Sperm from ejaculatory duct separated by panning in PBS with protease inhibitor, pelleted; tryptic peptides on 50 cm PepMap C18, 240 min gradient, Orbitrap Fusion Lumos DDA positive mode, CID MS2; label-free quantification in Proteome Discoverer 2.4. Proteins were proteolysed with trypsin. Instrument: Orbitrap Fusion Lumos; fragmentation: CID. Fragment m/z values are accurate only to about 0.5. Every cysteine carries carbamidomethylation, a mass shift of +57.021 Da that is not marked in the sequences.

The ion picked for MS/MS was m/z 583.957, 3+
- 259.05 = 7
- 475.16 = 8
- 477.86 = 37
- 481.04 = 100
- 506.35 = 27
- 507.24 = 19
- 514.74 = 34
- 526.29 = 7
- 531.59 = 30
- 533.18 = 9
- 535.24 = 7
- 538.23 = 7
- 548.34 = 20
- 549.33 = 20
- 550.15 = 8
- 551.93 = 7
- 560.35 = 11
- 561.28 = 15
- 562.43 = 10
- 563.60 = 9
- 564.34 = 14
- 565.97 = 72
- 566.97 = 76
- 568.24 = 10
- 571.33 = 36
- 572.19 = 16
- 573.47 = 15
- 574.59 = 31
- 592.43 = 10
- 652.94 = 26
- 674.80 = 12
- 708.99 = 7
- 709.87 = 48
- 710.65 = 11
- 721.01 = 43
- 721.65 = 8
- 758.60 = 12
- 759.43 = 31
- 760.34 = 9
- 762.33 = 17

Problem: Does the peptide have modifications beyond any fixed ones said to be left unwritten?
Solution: Yes. Modification(s): cyclisation to pyroglutamate on the N-terminus.

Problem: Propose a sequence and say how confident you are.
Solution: (-17.03)-QPTPCGDGPVKVEVQR
Assignment confidence: 0.99

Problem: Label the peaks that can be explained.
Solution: y4 (531.59), y6 +KV (758.60), y8++ +PV (477.86), y9++ +G (506.35), y11++ +GD (592.43), y13++ +PC (721.01), y13+++ (481.04), y14+++ +T (514.74), b13++ (674.80), b11-H2O++ (551.93)

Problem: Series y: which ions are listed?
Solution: y4, y6, y8, y9, y11, y13 and y14.

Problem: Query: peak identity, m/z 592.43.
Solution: The peak at m/z 592.43 is the ion y11++, which here means the last 11 residues (GDGPVKVEVQR), charge 2+.

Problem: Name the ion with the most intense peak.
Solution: m/z: 481.04 | Ion: y13+++ | Description: the last 13 residues (PCGDGPVKVEVQR), charge 3+